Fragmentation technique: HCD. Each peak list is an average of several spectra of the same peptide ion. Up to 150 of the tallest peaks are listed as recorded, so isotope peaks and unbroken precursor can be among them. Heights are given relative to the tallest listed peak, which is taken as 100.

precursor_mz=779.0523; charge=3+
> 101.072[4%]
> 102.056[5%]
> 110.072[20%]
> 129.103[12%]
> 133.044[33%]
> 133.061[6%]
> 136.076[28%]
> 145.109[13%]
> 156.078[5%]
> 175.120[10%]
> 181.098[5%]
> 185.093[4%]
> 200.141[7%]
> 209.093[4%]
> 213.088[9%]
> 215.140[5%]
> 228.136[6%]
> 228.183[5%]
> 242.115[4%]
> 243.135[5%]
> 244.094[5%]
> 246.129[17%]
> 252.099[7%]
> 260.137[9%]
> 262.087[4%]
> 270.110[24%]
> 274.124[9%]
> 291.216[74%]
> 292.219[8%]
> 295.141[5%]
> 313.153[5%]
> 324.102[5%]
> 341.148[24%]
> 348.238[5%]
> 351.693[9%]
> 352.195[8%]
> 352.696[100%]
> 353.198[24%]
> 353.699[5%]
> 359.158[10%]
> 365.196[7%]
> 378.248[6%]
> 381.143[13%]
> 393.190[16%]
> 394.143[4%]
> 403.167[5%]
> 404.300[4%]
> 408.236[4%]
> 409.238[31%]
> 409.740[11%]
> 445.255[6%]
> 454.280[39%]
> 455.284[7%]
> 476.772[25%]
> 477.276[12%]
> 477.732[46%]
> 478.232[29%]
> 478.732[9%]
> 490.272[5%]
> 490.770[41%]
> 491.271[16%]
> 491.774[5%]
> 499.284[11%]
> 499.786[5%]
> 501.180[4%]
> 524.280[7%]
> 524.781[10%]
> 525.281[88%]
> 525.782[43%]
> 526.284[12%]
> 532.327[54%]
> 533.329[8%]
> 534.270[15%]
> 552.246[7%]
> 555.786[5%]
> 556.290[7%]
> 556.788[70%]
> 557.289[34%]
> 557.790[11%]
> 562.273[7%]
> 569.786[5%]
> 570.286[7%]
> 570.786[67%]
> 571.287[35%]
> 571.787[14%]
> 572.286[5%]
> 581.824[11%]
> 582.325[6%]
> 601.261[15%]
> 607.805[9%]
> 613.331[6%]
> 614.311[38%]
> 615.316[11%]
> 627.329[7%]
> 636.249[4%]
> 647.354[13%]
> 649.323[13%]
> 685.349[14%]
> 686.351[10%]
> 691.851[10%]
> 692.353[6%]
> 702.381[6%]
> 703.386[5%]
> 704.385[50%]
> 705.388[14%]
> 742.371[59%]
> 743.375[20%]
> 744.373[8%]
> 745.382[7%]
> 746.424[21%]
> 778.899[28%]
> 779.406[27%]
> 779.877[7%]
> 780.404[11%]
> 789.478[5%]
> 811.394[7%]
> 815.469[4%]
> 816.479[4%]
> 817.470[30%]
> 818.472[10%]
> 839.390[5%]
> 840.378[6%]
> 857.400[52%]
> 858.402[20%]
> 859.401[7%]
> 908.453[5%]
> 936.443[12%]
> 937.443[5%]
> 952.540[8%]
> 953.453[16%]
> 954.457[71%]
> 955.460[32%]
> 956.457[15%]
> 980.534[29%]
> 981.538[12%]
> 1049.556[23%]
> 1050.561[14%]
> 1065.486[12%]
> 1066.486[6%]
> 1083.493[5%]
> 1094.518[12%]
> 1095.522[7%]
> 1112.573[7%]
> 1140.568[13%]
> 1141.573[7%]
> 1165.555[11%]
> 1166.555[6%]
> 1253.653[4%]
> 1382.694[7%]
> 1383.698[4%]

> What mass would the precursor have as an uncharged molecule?
2334.135 Da, i.e. (m/z − 1.00728) × 3.

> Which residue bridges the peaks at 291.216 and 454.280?
The gap is 163.064, which matches tyrosine (Y), residue mass 163.063.

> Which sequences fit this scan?
- [+144.1021]-DK[+144.1021]GDIYC[+57.0215]IEPNGAC[+57.0215]YK[+144.1021] (prob. 99%)

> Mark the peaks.
| m/z | ion |
|---|---|
| 291.216 | y1 |
| 454.280 | y2 |
| 614.311 | y3 |
| 685.349 | y4 |
| 742.371 | y5 |
| 260.137 | b1 |
| 704.385 | b4 |
| 352.696 | b4++ |
| 817.470 | b5 |
| 409.238 | b5++ |
| 980.534 | b6 |
| 490.770 | b6++ |
| 1140.568 | b7 |
| 570.786 | b7++ |
| 1253.653 | b8 |
| 627.329 | b8++ |
| 1382.694 | b9 |
| 691.851 | b9++ |
| 839.390 | y6-NH3 |
| 936.443 | y7-NH3 |
| 1065.486 | y8-NH3 |
| 562.273 | b7-NH3++ |
| 789.478 | a5 |
| 952.540 | a6 |
| 1112.573 | a7 |
| 215.140 | int IE-CO |
| 243.135 | int IE |
| 246.129 | int C[+57.0215]I-CO |
| 274.124 | int C[+57.0215]I |
| 324.102 | int YC[+57.0215] |
| 341.148 | int EPN |
| 403.167 | int C[+57.0215]IE |
| 445.255 | int K[+144.1021]GD |
| 102.056 | imm. E |
| 133.044 | imm. C(cam) |
| 136.076 | imm. Y |
| 145.109 | whole tag |
| 292.219 | y1 isotope |
| 353.198 | b4++ isotope |
| 353.699 | b4++ 2nd isotope |
| 409.740 | b5++ isotope |
| 455.284 | y2 isotope |
| 491.271 | b6++ isotope |
| 491.774 | b6++ 2nd isotope |
| 571.287 | b7++ isotope |
| 571.787 | b7++ 2nd isotope |
| 572.286 | b7++ 3rd isotope |
| 615.316 | y3 isotope |
| 686.351 | y4 isotope |
| 692.353 | b9++ isotope |
| 705.388 | b4 isotope |
| 743.375 | y5 isotope |
| 744.373 | y5 2nd isotope |
| 745.382 | y5 3rd isotope |
| 818.472 | b5 isotope |
| 937.443 | y7-NH3 isotope |
| 981.538 | b6 isotope |
| 1066.486 | y8-NH3 isotope |
| 1141.573 | b7 isotope |
| 1383.698 | b9 isotope |